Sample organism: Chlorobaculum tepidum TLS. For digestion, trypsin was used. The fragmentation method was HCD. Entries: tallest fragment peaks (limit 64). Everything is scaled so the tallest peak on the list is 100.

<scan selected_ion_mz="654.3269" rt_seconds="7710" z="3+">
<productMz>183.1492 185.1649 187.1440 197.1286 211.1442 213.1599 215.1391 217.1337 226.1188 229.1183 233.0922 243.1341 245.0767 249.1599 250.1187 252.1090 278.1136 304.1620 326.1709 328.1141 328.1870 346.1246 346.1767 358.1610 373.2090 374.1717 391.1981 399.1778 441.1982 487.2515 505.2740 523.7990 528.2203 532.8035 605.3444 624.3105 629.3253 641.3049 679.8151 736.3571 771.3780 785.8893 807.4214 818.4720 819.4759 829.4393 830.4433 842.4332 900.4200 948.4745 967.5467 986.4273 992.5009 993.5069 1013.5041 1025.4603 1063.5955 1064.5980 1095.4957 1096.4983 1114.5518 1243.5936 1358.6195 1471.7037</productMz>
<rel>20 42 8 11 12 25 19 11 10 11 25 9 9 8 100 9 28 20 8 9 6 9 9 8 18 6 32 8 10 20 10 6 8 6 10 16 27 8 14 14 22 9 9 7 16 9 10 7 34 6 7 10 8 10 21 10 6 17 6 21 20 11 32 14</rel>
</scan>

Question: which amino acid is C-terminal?
Lysine, written K.

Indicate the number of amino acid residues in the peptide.
16 amino acid residues.

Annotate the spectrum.
373.2090: y3 +PEK, 487.2515: y4 +N, 624.3105: y5 +H, 771.3780: y6 +F, 900.4200: y7 +E, 1013.5041: y8 +I, 1114.5518: y9 +T, 1243.5936: y10 +E, 1358.6195: y11 +D, 679.8151: y11^2, 1471.7037: y12 +I, 736.3571: y12^2, 785.8893: y13^2 +V, 842.4332: y14^2 +L, 278.1136: b2 +NY, 391.1981: b3 +L, 948.4745: b8, 374.1717: b3-17, 250.1187: a2, 185.1649: internal-LV-28, 187.1440: internal-TI-28, 197.1286: internal-TI-18, 213.1599: internal-LV, 215.1391: internal-TI, 229.1183: internal-ID, 243.1341: internal-IE, 245.0767: internal-DE, 252.1090: internal-HN, 328.1141: internal-DET-18, 328.1870: internal-VID, 346.1246: internal-DET, 358.1610: internal-IDE, 399.1778: internal-FHN, 528.2203: internal-EFHN

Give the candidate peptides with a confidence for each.
NYLVIDETIEFHNPEK, very high, 99%

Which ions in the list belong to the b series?
b2, b3 and b8.

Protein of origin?
Bifunctional enzyme LpxC/FabZ (lpxC/fabZ, Q8KBX0), residues 128 to 143.

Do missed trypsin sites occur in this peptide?
None.